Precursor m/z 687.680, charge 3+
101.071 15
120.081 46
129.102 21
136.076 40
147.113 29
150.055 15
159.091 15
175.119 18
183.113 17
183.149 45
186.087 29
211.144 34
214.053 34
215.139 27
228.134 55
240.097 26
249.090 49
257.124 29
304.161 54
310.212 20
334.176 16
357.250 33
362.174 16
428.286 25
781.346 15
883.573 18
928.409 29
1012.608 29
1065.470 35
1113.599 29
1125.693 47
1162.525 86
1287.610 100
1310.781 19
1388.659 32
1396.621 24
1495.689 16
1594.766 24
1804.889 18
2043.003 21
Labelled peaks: y_1 = 175.119, y_2 = 304.161, y_6 = 781.346, y_7 = 928.409, y_8 = 1065.470, y_9 = 1162.525, y_11 = 1396.621, y_12 = 1495.689, y_13 = 1594.766, y_15 = 1804.889, b_2 = 186.087, b_3 = 257.124, b_3-NH3 = 240.097, a_1 = 101.071, internal PI-CO = 183.149, internal PI = 211.144, internal PIV = 310.212, internal VSF = 334.176, imm. F = 120.081, imm. Y = 136.076
Proposed peptides:
- QGAPIVVSFPHFYQADER [0.99]
Matched intensity: 50%
Bonds covered: 11 of 17
Protein: Lysosome membrane protein 2a (scarb2a, Q8JGR8)
Protein's organism: Danio rerio
Precursor neutral mass: 2060.018 Da

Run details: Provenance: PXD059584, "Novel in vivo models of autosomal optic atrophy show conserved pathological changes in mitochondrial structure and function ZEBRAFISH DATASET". The biological material was derived from Danio rerio. The protease used was trypsin. MS instrument: Q Exactive. Peaks come from MaxQuant's processed lists, in which most multiply charged fragments are given as 1+.